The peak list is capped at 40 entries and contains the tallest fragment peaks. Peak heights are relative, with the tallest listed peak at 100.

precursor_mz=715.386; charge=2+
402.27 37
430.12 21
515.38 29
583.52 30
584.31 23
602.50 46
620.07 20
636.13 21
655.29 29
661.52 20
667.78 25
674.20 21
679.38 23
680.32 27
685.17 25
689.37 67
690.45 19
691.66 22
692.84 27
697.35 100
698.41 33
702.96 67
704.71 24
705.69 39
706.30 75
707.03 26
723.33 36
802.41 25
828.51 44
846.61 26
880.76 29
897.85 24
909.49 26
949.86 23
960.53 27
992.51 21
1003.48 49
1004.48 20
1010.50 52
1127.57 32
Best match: (ac)-ADLQASLSSLVQR [99%]
PTMs: acetylation on the N-terminus | Backbone bonds with an ion: 7 of 12 | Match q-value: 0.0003 | Protein match: Adenylyl cyclase-associated protein (KP509_29G076200, A0A8T2R8B0) | Residues: 2-14 | Protein's organism: Ceratopteris richardii | Observed mass: 1428.757 Da
Annotated peaks:
402.27  y3
515.38  y4
602.50  y5
689.37  y6
690.45  y6 13C
706.30  prec-H2O(2+)
723.33  b7-H2O
802.41  y7
828.51  b8
960.53  y9
1010.50  b10-H2O
1127.57  b11

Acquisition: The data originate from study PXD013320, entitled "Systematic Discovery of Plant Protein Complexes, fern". Species of origin: Ceratopteris richardii. Recorded for this sample: run type: fraction series; material: frond extract; extract: native extract, size exclusion chromatography. Digestion protease: trypsin. The instrument in this experiment was Orbitrap Fusion. The fragment scans are low resolution (about ±0.5 m/z).